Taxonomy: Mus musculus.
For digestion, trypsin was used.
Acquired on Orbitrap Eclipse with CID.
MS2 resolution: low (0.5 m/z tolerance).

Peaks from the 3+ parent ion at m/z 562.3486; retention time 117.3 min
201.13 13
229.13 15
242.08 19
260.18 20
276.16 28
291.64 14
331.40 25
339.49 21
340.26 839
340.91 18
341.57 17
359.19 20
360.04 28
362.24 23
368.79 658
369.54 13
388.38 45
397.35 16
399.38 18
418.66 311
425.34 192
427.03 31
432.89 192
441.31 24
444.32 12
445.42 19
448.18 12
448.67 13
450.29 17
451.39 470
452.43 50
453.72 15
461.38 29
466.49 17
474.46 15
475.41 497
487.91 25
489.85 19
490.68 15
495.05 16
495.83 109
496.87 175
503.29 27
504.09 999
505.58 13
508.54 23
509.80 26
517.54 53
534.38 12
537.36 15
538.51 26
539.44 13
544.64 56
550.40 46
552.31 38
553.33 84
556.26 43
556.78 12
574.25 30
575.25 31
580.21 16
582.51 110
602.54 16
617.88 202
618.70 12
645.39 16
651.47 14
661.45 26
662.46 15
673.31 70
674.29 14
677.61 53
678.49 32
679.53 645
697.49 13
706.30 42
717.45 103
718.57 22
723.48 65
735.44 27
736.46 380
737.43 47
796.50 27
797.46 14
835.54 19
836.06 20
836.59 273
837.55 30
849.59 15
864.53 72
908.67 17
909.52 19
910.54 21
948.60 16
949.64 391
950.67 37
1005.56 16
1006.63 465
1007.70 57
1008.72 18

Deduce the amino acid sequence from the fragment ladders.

The precursor m/z of 562.3486 at charge 3+ translates to a neutral mass of 1684.024 Da.

Here is the y series, read from the C-terminus and starting from water plus a proton (19.018):
y1 451.39: +432.37 = K(+304.21)
y2 582.51: +131.12 = M
y3 679.53: +97.02 = P
y4 736.46: +56.93 = G
Subtracting the last y ion from MH+: 948.57 = a gap of unknown composition

b ladder, read from the N-terminal end, beginning with a proton (1.007):
b 723.48: +722.47 = a gap of unknown composition
b 836.59: +113.11 = L/I
b 949.64: +113.05 = L/I
b 1006.63: +56.99 = G
Delta (MH+ - H2O - last b): 660.39 = a gap of unknown composition

Sequence with mass gaps: {722.47}LLGPMK[TMTpro]. Any L could be I.

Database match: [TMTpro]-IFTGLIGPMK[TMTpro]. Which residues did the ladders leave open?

[TMTpro]-IFTG weighs 722.429, for the gap of 722.47.
Calculated mass 1684.024 Da; observed 1684.024 Da.

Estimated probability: 0.99
Interpreted peaks:
ion	m/z
y(3)++	340.26
y(4)++	368.79
b(5)++	418.66
y(5)++	425.34
y(1)	451.39
y(1) isotope	452.43
b(6)++	475.41
b(7)++	504.09
y(2)	582.51
b(9)++	617.88
y(3)-H2O	661.45
y(3)-H2O isotope	662.46
y(3)	679.53
b(4)	723.48
y(4)	736.46
y(4) isotope	737.43
b(5)	836.59
b(5) isotope	837.55
b(6)	949.64
b(6) isotope	950.67
b(7)	1006.63
b(7) isotope	1007.70